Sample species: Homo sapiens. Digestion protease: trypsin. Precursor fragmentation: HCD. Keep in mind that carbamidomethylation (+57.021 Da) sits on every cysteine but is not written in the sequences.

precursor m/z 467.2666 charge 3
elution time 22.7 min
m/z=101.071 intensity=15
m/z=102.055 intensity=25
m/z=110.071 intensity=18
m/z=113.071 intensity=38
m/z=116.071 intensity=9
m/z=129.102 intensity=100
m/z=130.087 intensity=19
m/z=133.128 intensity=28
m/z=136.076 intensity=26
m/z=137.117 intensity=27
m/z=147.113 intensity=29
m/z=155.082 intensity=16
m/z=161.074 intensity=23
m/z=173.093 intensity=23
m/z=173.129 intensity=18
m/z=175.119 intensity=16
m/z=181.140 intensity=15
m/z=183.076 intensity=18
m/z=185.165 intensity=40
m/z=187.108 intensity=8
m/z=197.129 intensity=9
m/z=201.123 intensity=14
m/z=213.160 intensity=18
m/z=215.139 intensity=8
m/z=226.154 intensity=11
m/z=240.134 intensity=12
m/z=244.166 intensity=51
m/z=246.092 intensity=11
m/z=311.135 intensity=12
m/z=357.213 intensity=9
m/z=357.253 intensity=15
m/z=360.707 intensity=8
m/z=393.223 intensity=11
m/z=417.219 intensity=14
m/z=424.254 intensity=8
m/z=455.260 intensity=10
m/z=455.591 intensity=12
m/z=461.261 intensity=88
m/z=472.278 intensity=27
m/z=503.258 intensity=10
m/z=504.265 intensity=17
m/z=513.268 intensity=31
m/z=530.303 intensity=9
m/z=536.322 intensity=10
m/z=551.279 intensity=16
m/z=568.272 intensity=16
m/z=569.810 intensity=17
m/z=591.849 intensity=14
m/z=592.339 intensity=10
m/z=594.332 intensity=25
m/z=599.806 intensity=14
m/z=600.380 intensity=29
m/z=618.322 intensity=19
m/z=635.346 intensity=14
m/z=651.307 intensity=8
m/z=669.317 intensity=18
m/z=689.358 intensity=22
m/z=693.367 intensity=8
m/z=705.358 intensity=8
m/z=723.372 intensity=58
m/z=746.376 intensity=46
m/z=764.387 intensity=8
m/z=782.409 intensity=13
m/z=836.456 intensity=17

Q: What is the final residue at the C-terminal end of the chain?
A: K, lysine.

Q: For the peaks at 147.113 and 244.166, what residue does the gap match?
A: The separation is 97.053, consistent with proline (P) at residue mass 97.053.

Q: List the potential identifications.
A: EAQKETIKDLPK
Match probability: 99%

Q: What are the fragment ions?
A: 101.071 (imm. Q); 102.055 (a1+); 129.102 (y1-H2O+); 130.087 (y1-NH3+); 147.113 (y1+); 173.093 (a2+); 183.076 (b2-H2O+); 226.154 (y2-H2O+); 244.166 (y2+); 311.135 (b3-H2O+); 357.213 (internal IKD); 357.253 (y3+); 424.254 (y11+++); 461.261 (parent-H2O+++); 472.278 (y4+); 513.268 (b9-H2O++); 536.322 (y9++); 568.272 (b5-H2O+); 569.810 (b10-H2O++); 591.849 (y10-NH3++); 600.380 (y5+); 669.317 (b6-H2O+); 782.409 (b7-H2O+)